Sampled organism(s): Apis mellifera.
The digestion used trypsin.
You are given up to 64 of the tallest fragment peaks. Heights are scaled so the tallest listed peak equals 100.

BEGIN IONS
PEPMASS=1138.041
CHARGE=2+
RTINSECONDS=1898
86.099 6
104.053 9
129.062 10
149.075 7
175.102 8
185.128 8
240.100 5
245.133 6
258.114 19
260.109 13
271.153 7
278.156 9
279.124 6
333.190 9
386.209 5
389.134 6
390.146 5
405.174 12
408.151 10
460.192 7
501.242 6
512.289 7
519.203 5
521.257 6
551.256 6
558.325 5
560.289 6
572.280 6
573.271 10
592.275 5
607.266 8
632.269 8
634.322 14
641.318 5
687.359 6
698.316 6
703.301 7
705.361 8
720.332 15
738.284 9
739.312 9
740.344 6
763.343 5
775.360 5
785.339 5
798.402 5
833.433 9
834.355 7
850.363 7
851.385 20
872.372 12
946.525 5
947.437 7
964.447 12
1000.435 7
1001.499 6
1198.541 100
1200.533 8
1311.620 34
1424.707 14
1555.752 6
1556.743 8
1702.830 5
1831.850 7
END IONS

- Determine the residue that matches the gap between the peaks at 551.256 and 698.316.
  With a residue mass of 147.068, phenylalanine (F) matches the gap of 147.060.

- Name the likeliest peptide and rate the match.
  LAMQEFMILPTGASSFSDAMK
How sure: 0.99
Alternative assignments: none close

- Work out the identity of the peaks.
  86.099 = L/I immonium | 104.053 = M immonium | 185.128 = b_2 | 245.133 = internal MI | 260.109 = internal MQ | 278.156 = y_2 | 390.146 = internal EFM-H2O | 405.174 = internal QEF | 408.151 = internal EFM | 460.192 = internal AMQE | 551.256 = y_5 | 573.271 = b_5 | 698.316 = y_6 | 703.301 = b_6-NH3 | 720.332 = b_6 | 785.339 = y_7 | 834.355 = b_7-NH3 | 851.385 = b_7 | 872.372 = y_8 | 947.437 = b_8-NH3 | 964.447 = b_8 | 1000.435 = y_10 | 1198.541 = y_12 | 1311.620 = y_13 | 1424.707 = y_14 | 1555.752 = y_15 | 1556.743 = y_15 M+1 | 1702.830 = y_16 | 1831.850 = y_17

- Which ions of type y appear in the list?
  y2, y5, y6, y7, y8, y10, y12, y13, y14, y15, y16 and y17.